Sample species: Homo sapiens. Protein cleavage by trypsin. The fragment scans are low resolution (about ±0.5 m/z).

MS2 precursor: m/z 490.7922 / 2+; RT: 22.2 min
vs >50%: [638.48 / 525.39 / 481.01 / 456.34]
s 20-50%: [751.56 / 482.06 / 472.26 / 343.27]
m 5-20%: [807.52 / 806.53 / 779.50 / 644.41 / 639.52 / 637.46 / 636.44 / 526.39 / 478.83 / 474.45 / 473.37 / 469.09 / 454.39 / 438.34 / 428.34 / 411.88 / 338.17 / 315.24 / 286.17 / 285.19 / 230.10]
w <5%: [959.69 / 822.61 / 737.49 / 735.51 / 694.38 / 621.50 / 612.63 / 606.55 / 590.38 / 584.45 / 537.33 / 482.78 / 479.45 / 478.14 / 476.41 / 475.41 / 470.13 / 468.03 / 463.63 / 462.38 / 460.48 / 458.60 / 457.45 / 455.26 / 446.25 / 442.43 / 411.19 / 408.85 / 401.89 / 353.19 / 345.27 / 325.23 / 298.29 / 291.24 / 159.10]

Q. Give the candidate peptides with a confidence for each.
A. TGAILPPSPK
Confidence: confident

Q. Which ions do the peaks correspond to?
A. 525.39 is y(5) | 638.48 is y(6) | 456.34 is b(5) | 343.27 is b(4) | 751.56 is y(7) | 315.24 is a(4) | 230.10 is b(3) | 438.34 is b(5)-H2O | 428.34 is y(4) | 639.52 is y(6) isotope | 526.39 is y(5) isotope | 806.53 is a(9) | 822.61 is y(8) | 457.45 is b(5) isotope | 621.50 is y(6)-NH3 | 737.49 is b(8) | 325.23 is b(4)-H2O | 159.10 is b(2)